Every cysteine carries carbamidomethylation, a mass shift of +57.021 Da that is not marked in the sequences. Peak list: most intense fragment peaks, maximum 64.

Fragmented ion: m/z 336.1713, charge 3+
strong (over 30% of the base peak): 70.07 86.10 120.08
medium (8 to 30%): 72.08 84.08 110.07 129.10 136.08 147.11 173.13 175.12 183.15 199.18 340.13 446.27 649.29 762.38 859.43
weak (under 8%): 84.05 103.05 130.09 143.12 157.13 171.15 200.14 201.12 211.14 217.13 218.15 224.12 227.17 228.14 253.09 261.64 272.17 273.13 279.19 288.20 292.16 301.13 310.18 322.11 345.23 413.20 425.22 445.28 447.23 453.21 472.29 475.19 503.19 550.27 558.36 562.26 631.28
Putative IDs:
1) FPISDHYK: secure
Modified residues: none | Molecular formula: C48H67N11O13 | Calculated monoisotopic mass: 1005.4920 Da | Precursor mass error: +0.1 ppm | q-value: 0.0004 | From protein: Importin N-terminal domain-containing protein (SMACR_04697, A0A8S8ZN91) | Residues: 82-89 | Taxon: Sordaria macrospora | Order not fixed by the main ion series: none
Fragment annotation: 147.11 (y1) | 310.18 (y2) | 447.23 (y3) | 224.12 (y3 2+) | 562.26 (y4) | 649.29 (y5) | 762.38 (y6) | 859.43 (y7) | 129.10 (y1-H2O) | 130.09 (y1-NH3) | 631.28 (y5-H2O) | 217.13 (a2) | 173.13 (internal IS-CO) | 183.15 (internal PI-CO) | 201.12 (internal IS) | 211.14 (internal PI) | 253.09 (internal DH) | 273.13 (internal HY-CO) | 301.13 (internal HY) | 322.11 (internal SDH-H2O) | 340.13 (internal SDH) | 413.20 (internal PISD) | 453.21 (internal ISDH) | 503.19 (internal SDHY) | 550.27 (internal PISDH) | 70.07 (immonium P) | 84.08 (immonium K-NH3) | 86.10 (immonium L/I) | 110.07 (immonium H) | 120.08 (immonium F) | 136.08 (immonium Y)

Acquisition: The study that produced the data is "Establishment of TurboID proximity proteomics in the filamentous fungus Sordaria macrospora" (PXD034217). The sample derives from Sordaria macrospora. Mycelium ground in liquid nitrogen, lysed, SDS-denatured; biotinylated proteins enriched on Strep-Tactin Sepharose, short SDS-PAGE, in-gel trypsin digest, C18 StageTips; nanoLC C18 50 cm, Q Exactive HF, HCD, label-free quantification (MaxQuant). Proteolysis: trypsin. MS/MS acquired on Q Exactive HF. Processing: isotope clusters collapsed and converted to charge 1; other peaks left as measured.